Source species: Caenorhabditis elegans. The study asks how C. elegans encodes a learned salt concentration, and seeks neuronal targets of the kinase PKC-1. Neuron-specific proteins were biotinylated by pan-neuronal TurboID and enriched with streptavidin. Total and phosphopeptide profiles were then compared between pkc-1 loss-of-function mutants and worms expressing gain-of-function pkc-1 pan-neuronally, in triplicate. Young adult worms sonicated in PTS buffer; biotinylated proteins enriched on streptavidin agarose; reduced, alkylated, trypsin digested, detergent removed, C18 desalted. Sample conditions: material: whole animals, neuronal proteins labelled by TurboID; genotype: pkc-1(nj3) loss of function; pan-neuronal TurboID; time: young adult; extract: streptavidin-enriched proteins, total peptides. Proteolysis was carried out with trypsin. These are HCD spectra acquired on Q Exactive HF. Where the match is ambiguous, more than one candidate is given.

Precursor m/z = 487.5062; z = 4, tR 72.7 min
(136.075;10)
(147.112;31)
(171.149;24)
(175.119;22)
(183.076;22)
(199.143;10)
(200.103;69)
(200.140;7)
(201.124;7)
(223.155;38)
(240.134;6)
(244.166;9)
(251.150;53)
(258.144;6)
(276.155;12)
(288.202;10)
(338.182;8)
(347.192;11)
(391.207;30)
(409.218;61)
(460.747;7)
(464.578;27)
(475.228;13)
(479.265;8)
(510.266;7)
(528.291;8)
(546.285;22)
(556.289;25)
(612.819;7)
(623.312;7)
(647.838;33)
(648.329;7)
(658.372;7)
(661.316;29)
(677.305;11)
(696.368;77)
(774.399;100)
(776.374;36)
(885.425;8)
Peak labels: 147.112 -> y1, 201.124 -> internal-LS, 223.155 -> a2, 251.150 -> b2, 258.144 -> y2-H2O, 276.155 -> y2, 338.182 -> b3, 347.192 -> y3, 391.207 -> b4-H2O, 409.218 -> b4, 464.578 -> y12³⁺, 528.291 -> a5, 546.285 -> b10²⁺, 556.289 -> b5, 647.838 -> y11²⁺, 696.368 -> y12²⁺
Top hit: HLSAFPANRPIVC[Carbamidomethyl]HAEK (99%)
Modifications: carbamidomethylation on C13; Chemical formula: C86H135N27O23S; Monoisotopic mass: 1945.9945 Da; Precursor mass error: +0.6 ppm; Intensity explained: 51%; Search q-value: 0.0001; Observed mass: 1945.996 Da; Order taken from the database: H1-L2, A7-P10, I11-H14